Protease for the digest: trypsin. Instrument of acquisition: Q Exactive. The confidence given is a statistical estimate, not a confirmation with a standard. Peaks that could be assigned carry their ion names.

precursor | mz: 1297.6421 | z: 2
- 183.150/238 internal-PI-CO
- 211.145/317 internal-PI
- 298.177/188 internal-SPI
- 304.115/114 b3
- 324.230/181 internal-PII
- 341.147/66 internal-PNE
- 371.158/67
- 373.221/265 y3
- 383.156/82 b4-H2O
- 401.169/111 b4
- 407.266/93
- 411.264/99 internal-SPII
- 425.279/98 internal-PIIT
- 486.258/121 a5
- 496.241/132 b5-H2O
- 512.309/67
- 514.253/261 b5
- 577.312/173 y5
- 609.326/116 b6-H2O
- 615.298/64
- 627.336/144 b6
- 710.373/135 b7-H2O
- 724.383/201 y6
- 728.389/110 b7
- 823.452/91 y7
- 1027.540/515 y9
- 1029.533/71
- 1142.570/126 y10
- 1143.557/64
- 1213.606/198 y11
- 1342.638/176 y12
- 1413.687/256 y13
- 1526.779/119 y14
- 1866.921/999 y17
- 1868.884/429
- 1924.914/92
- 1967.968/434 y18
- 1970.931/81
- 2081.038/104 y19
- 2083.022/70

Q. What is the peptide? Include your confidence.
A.
1. SESPIITPNELAEADGFVFGFPTR: very high, 99%

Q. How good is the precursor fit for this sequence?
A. The calculated m/z equals 1297.6423; accordingly, the error equals -0.1 ppm.

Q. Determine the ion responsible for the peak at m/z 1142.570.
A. m/z 1142.570 = y10; the last 10 residues (DGFVFGFPTR), charge 1+.

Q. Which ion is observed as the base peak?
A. m/z 1866.921 is y17: the last 17 residues (PNELAEADGFVFGFPTR), charge 1+.

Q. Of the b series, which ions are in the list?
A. b3, b4, b5, b6 and b7.